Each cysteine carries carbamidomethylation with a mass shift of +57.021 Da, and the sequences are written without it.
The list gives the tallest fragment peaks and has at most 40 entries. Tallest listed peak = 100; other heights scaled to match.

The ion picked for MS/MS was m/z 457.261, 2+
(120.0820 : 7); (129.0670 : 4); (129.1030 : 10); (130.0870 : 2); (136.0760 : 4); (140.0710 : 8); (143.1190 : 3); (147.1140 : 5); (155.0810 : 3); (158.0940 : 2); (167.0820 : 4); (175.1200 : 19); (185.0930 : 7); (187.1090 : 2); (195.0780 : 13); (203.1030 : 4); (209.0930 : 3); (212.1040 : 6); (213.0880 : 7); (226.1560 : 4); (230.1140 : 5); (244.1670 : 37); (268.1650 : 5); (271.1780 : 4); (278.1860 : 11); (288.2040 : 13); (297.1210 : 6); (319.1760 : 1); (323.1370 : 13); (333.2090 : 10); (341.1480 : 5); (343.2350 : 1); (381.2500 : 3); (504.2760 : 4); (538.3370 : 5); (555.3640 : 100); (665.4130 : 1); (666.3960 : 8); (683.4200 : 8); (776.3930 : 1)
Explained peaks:
  175.1200 y1+ +R
  288.2040 y2+ +L
  555.3640 y5+ +PGL
  278.1860 y5++
  683.4200 y6+ +Q
  158.0940 y1-NH3+
  271.1780 y2-NH3+
  538.3370 y5-NH3+
  666.3960 y6-NH3+
  213.0880 b2-H2O+
  341.1480 b3-H2O+
  203.1030 a2+
  155.0810 int(PG)
  212.1040 int(TQ-H2O)
  230.1140 int(TQ)
  268.1650 int(PGL)
  381.2500 int(PGLL)
Putative peptide: ETQPGLLR (confidence 0.99)
PTMs: none | Share of listed intensity explained: 58% | Bonds covered: 4 of 7 | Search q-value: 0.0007 | Order not fixed by the main ion series: E1-T2, P4-L6

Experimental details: The origin of the sample is Arabidopsis thaliana. Sample conditions: strain: Col-0; genotype: wild type; material: seedlings (cotyledons); treatment: lincomycin; time: 6 days after sowing; extract: soluble protein fraction. Proteins were proteolysed with trypsin. The experiment used Q Exactive as its mass spectrometer.